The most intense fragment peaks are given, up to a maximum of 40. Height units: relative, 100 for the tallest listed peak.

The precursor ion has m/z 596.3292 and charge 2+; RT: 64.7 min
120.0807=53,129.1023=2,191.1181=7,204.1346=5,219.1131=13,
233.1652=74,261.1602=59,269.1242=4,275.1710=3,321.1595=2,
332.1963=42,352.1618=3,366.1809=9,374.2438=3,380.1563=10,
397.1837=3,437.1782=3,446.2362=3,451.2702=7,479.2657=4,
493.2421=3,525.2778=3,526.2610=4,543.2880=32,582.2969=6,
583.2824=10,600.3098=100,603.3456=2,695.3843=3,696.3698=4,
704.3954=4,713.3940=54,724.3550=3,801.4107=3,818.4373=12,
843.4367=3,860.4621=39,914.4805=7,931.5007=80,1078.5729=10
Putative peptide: LFAFLGPNGAGK
P(correct): 99%
Also possible: nothing close
PTMs: none
Molecular formula: C57H86N14O14
Calculated monoisotopic mass: 1190.6448 Da
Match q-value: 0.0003
Observed mass: 1190.644 Da
Marked peaks: y2 204.1346, y3 275.1710, y5 446.2362, y6 543.2880, y7 600.3098, y8 713.3940, y10 931.5007, y11 1078.5729, b2 261.1602, b3 332.1963, b4 479.2657, b8 860.4621, y1-H2O 129.1023, y6-NH3 526.2610, y7-NH3 583.2824, y8-NH3 696.3698, y10-NH3 914.4805, b8-NH3 843.4367, a2 233.1652, a4 451.2702, int. FA-CO 191.1181, int. FA 219.1131, int. GPN 269.1242, int. FAF 366.1809, int. PNGAG 397.1837, imm. F 120.0807

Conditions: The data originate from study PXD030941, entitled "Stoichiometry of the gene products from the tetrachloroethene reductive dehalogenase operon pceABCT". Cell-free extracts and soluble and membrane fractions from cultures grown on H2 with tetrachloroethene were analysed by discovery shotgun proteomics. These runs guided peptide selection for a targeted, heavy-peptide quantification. Cleaved with trypsin. Spectrometer: Orbitrap Exploris 480.